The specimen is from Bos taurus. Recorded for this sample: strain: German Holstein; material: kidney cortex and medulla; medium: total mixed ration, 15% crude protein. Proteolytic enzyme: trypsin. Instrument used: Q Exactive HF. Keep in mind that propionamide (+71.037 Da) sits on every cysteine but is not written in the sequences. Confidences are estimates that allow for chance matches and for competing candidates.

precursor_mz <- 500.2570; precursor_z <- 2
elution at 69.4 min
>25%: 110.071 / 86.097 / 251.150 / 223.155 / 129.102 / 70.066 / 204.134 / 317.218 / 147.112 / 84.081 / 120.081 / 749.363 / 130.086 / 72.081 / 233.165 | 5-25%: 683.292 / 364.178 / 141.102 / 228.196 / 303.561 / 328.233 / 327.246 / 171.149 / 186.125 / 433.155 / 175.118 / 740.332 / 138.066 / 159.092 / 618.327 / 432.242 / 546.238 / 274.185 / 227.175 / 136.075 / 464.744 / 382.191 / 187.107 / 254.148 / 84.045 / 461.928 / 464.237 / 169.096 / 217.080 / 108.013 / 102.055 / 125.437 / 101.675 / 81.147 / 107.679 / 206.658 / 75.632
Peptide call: HLMWDLGK (0.99)
Mods: none
Theoretical neutral mass: 998.5008 Da
Error: -1.3 ppm
Backbone bonds with an ion: 6 of 7
Measured neutral mass: 998.499 Da
Interpreted peaks: immonium K-NH3 at 84.081, immonium L/I at 86.097, immonium H at 110.071, y1-H2O+ at 129.102, y1-NH3+ at 130.086, y1+ at 147.112, immonium W at 159.092, y2-H2O+ at 186.125, y2-NH3+ at 187.107, y2+ at 204.134, a2+ at 223.155, b2+ at 251.150, y3+ at 317.218, b3-H2O+ at 364.178, b3+ at 382.191, y4+ at 432.242, internal MWD at 433.155, internal LMWD at 546.238, y5+ at 618.327, b5+ at 683.292, y6+ at 749.363